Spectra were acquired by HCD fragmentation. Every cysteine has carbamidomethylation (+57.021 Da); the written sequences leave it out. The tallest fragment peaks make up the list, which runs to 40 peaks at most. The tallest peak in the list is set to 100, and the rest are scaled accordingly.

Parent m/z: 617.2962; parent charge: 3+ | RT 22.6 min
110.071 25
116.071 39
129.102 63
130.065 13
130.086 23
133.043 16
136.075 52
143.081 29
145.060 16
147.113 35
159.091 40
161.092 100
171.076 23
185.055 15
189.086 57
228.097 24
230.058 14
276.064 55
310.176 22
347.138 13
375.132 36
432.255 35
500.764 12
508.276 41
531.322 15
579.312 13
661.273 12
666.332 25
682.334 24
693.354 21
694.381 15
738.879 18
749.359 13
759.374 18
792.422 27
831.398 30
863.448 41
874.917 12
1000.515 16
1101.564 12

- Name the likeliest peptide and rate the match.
  TSGSWTETHAVNAPTYK
Match confidence: high, 99%

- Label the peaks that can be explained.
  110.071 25 immonium H
116.071 39 ?
129.102 63 y1-H2O
130.065 13 ?
130.086 23 y1-NH3
133.043 16 ?
136.075 52 immonium Y
143.081 29 ?
145.060 16 int. SG
147.113 35 y1
159.091 40 immonium W
161.092 100 a2
171.076 23 b2-H2O
185.055 15 ?
189.086 57 b2
228.097 24 b3-H2O
230.058 14 ?
276.064 55 ?
310.176 22 y2
347.138 13 ?
375.132 36 ?
432.255 35 ?
500.764 12 y9^2
508.276 41 y4
531.322 15 ?
579.312 13 y5
661.273 12 ?
666.332 25 y12^2
682.334 24 ?
693.354 21 y6
694.381 15 ?
738.879 18 ?
749.359 13 ?
759.374 18 y13^2
792.422 27 y7
831.398 30 y15^2
863.448 41 ?
874.917 12 y16^2
1000.515 16 y9
1101.564 12 y10

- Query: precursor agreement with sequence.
  Error in ppm: +1.4 (calculated m/z 617.2954).

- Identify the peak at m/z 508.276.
  The signal at m/z 508.276 is annotated y4: the last 4 residues (PTYK), charge 1+.

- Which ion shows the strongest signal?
  The peak at m/z 161.092 belongs to a2, i.e. the first 2 residues (TS), charge 1+, minus CO.

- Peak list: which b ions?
  b2.